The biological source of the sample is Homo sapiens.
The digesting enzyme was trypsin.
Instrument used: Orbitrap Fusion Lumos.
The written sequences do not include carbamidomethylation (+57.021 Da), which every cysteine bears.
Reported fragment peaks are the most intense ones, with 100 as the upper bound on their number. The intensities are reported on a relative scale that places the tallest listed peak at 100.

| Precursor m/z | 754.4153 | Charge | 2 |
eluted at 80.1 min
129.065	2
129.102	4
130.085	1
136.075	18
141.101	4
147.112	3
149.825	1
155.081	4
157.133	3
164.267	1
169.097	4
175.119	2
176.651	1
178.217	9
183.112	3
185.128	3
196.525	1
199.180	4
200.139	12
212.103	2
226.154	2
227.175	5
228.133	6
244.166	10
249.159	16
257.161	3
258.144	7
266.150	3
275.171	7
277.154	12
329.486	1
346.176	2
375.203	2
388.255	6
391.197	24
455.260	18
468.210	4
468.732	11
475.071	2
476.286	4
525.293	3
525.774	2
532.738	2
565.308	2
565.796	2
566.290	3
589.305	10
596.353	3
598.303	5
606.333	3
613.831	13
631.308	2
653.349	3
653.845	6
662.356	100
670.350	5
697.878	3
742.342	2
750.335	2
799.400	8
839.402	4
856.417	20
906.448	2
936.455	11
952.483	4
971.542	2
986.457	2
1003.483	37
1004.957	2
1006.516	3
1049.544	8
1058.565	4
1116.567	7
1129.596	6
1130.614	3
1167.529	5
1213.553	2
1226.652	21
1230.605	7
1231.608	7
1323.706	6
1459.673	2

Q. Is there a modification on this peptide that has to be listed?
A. No reportable modification.

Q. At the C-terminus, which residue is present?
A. Lysine (K).

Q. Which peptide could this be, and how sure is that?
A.
- IAPPASDFLAHIQK (confidence 99%)

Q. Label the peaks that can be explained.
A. {"662.36": "y12++", "1226.65": "y11", "613.83": "y11++", "799.40": "b8", "275.17": "y2", "258.14": "y2-NH3", "388.26": "y3", "1129.60": "y10", "1323.71": "y12", "653.85": "y12-NH3++", "468.21": "internal PPASD", "1058.57": "y9", "129.10": "y1-H2O", "596.35": "y5", "157.13": "a2", "653.35": "y12-H2O++", "147.11": "y1", "185.13": "b2", "257.16": "y2-H2O", "266.15": "internal APP", "697.88": "y13++", "971.54": "y8", "565.31": "y10++", "631.31": "internal PASDFL", "130.09": "y1-NH3"}
Probable second peptide in the scan: YLNIFGESQPNPK/2 at m/z 753.88, with y2 244.17, b2 277.15, b3 391.20, y4 455.26, y6 670.35, y8 856.42, y9 1003.48, y10 1116.57, y11 1230.61